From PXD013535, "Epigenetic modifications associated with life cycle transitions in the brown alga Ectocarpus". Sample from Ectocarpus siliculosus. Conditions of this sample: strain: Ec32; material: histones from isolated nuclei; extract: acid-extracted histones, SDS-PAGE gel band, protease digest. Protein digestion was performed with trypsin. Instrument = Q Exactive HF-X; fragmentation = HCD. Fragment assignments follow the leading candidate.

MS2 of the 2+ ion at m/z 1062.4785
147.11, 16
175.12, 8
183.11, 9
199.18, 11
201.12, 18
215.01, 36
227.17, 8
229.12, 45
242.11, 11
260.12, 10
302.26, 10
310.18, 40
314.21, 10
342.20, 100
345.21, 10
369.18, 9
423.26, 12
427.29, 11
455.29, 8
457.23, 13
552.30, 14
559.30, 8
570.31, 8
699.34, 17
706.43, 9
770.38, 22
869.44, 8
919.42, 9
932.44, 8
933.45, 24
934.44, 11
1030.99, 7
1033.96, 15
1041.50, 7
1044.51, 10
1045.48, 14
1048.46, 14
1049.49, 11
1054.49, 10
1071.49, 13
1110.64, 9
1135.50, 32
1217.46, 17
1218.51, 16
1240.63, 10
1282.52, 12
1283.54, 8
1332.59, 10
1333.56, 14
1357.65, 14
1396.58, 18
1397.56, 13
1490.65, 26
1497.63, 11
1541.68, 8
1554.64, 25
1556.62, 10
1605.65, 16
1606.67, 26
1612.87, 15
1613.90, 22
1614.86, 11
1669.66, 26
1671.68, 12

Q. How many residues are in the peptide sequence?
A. The peptide is 18 residues long.

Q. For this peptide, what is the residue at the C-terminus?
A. Lysine, written K.

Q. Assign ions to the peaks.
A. y1 +K (147.11), y2 +Y (310.18), y3 +I (423.26), y4 +E (552.30), y5 +M(ox) (699.34), y6 +A (770.38), y7 +Y (933.45), y8 +D (1048.46), y9 +S (1135.50), y10 +M(ox) (1282.52), y11 +N (1396.58), y12 +T (1497.63), y13 +G (1554.64), y14 +D (1669.66), b2 +LD (229.12), b3 +L (342.20), b4 +L (455.29), b5 +D (570.31), y7-CH4SO (869.44), y11-CH4SO (1332.59), y13-CH4SO (1490.65), a2 (201.12), a3 (314.21), a4 (427.29), internal LL-CO (199.18), internal LL (227.17), internal DLLD (457.23)

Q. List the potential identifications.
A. LDLLDGTNM(ox)SDYAM(ox)EIYK
Est. probability: 0.99

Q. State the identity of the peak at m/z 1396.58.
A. At m/z 1396.58 the ion is y11, which denotes the last 11 residues (NMSDYAMEIYK), charge 1+.

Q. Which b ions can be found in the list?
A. b2, b3, b4 and b5.

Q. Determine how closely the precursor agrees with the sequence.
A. Against the calculated m/z of 1062.4792, the error is -0.7 ppm.

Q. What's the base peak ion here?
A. The identity of the m/z 342.20 peak is b3: the first 3 residues (LDL), charge 1+.